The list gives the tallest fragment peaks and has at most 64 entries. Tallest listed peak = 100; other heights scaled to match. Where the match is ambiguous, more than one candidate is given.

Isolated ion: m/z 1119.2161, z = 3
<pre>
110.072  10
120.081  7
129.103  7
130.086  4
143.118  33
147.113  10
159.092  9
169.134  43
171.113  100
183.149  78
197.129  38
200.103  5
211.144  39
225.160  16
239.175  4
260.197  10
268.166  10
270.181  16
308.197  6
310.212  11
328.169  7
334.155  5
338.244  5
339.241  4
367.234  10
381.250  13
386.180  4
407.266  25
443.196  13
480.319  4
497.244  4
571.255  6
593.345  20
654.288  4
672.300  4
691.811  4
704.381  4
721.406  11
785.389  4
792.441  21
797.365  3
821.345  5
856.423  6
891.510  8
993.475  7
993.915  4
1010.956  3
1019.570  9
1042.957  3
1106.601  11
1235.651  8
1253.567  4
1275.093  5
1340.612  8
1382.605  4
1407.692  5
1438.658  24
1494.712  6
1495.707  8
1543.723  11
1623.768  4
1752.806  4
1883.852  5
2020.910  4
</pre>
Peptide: VAVPLPVMDQTLAHMEESGDESGAVAQWFLK [0.99]
Chemical formula: C149H231N37O47S2
Error: +0.0 ppm
Share of listed intensity explained: 90%
Backbone bonds with an ion: 22 of 30
Source protein: ABC transporter, quaternary amine uptake transporter family, substrate-binding protein (L490_3215, A0ABR4R9R4)
Species: Bordetella bronchiseptica
Neutral mass: 3354.626 Da
Fragment ions: 110.072 is imm H, 120.081 is imm F, 129.103 is y1-H2O, 130.086 is y1-NH3, 143.118 is a2, 147.113 is y1, 159.092 is imm W, 169.134 is VP-CO internal, 171.113 is b2, 183.149 is PL-CO internal, 197.129 is VP internal, 200.103 is AQ internal, 211.144 is PL internal, 260.197 is y2, 268.166 is AVP internal, 270.181 is b3, 308.197 is PLP internal, 310.212 is VPL internal, 328.169 is PVM internal, 334.155 is WF internal, 339.241 is a4, 367.234 is b4, 381.250 is AVPL internal, 386.180 is AQW internal, 407.266 is y3, 443.196 is PVMD internal, 480.319 is b5, 571.255 is PVMDQ internal, 593.345 is y4, 672.300 is PVMDQT internal, 704.381 is y5-NH3, 721.406 is y5, 792.441 is y6, 891.510 is y7, 1010.956 is y18++, 1019.570 is y9, 1106.601 is y10, 1235.651 is y11, 1275.093 is y23++, 1340.612 is y24++, 1407.692 is y13, 1438.658 is y26++, 1494.712 is y14, 1495.707 is y14 iso1, 1543.723 is y28++, 1623.768 is y15, 1752.806 is y16, 1883.852 is y17, 2020.910 is y18

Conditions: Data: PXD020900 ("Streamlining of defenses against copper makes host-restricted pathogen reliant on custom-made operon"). Species of origin: Bordetella bronchiseptica. The study examines how Bordetella species cope with copper excess. Bacteria grown in Stainer-Scholte medium with or without 2 mM CuSO4 were analysed by shotgun proteomics of soluble and insoluble fractions to find copper-induced proteins. Sample conditions: material: cells; medium: Stainer-Scholte medium. The digest was prepared with trypsin. Acquisition instrument: Q Exactive.